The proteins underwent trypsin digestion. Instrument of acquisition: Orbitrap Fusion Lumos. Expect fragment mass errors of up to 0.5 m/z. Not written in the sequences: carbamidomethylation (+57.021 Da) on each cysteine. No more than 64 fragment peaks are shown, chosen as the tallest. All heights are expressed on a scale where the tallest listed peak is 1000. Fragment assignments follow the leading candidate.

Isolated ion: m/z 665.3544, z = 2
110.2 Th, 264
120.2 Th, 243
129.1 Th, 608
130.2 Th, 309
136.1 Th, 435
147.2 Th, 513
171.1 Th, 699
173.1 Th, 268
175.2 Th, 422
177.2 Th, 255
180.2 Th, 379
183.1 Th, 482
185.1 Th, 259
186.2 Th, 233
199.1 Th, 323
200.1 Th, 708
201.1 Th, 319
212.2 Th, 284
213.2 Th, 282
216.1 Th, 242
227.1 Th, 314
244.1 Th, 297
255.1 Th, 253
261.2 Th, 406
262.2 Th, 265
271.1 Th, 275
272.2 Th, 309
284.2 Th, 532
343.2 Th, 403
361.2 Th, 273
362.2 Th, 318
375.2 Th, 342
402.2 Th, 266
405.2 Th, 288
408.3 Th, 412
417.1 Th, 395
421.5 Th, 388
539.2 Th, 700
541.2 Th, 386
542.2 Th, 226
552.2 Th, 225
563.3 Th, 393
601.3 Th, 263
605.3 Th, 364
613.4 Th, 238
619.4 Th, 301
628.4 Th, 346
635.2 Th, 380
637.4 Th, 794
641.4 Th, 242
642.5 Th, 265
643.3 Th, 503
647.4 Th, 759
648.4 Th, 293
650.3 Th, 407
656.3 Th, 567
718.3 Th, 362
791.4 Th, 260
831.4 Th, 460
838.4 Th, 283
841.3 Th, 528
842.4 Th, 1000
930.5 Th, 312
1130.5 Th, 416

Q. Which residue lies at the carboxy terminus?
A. K, lysine.

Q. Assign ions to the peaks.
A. y1 at 147.2, y4 at 362.2, y7 at 718.3, y8 at 831.4, y9 at 930.5, y11 at 1130.5, b2 at 200.1, b3 at 271.1, y1-H2O at 129.1, b2-NH3 at 183.1, precursor-H2O++ at 656.3

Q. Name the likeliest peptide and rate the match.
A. AQAEVLNLESGAK
Confidence in the match: very high